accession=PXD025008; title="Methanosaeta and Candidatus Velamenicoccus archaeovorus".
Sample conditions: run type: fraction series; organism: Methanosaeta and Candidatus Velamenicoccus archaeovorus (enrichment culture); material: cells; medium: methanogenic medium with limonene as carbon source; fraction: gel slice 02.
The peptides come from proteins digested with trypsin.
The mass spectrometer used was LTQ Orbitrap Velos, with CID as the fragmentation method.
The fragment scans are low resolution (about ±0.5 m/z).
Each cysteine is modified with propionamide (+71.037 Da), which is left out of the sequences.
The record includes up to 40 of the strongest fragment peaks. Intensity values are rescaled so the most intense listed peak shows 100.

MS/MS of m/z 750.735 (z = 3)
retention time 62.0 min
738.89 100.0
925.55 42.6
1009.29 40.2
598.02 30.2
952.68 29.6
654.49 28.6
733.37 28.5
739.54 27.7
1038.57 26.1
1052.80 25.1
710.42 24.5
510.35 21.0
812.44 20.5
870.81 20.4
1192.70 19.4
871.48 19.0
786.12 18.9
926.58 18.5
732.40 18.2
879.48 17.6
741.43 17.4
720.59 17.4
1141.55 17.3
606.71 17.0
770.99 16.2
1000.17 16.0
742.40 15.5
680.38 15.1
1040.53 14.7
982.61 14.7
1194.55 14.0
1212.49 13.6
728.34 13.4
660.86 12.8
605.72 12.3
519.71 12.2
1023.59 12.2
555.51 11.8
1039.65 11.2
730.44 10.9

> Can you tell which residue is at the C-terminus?
Lysine (K)

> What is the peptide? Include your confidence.
#1 KLVDAGLDIIATDNTAEYLSK | high

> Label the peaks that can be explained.
510.35 -> y4 | 710.42 -> y6 | 1040.53 -> y9 | 1141.55 -> y10 | 1212.49 -> y11 | 606.71 -> y11(2+) | 812.44 -> b8 | 1038.57 -> b10 | 519.71 -> b10(2+) | 555.51 -> b11(2+) | 720.59 -> b14(2+) | 770.99 -> b15(2+) | 952.68 -> b18(2+) | 1009.29 -> b19(2+) | 1194.55 -> y11-H2O | 598.02 -> y11-H2O(2+) | 680.38 -> b7-NH3 | 1192.70 -> b12-H2O | 1000.17 -> b19-H2O(2+) | 654.49 -> b13-H2O(2+) or y12-H2O(2+) | 925.55 -> b9 or y8 | 1052.80 -> b20(2+) or y20-H2O(2+) | 1039.65 -> b10 iso1

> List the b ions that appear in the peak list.
b8, b10, b11, b14, b15, b18 and b19.

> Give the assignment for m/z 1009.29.
The annotation at m/z 1009.29 is b19(2+), which stands for the first 19 residues (KLVDAGLDIIATDNTAEYL), charge 2+.

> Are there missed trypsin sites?
1 in total, after K1.